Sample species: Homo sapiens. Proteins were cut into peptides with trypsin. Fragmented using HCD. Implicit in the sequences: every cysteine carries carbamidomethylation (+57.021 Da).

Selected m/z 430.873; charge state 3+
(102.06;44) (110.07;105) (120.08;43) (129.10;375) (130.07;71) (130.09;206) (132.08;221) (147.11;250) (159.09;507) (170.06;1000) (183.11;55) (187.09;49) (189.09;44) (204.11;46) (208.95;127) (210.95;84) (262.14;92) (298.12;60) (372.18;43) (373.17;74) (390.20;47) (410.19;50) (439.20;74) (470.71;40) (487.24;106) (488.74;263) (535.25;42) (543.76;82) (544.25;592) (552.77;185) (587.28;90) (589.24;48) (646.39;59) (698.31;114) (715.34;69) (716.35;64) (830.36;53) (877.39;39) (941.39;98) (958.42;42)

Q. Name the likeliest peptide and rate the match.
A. WQVSREDQDK
Assignment confidence: almost certain, 99%
Could also be: nothing close

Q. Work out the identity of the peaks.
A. y9-NH3++ 544.25; imm(W) 159.09; y1-H2O 129.10; y8++ 488.74; y1 147.11; y1-NH3 130.09; y9++ 552.77; y2 262.14; y9-H2O++ 543.76; y7++ 439.20; y3-NH3 373.17; b2-NH3 298.12; y3-NH3++ 187.09; y3 390.20; imm(E) 102.06; y3-H2O 372.18; y7 877.39

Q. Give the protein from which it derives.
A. Acetyl-CoA acetyltransferase, cytosolic (ACAT2, Q9BWD1), residues 171 to 180.

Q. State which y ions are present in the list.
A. y1, y2, y3, y7, y8 and y9.

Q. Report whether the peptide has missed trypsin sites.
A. Uncut after R5; total 1.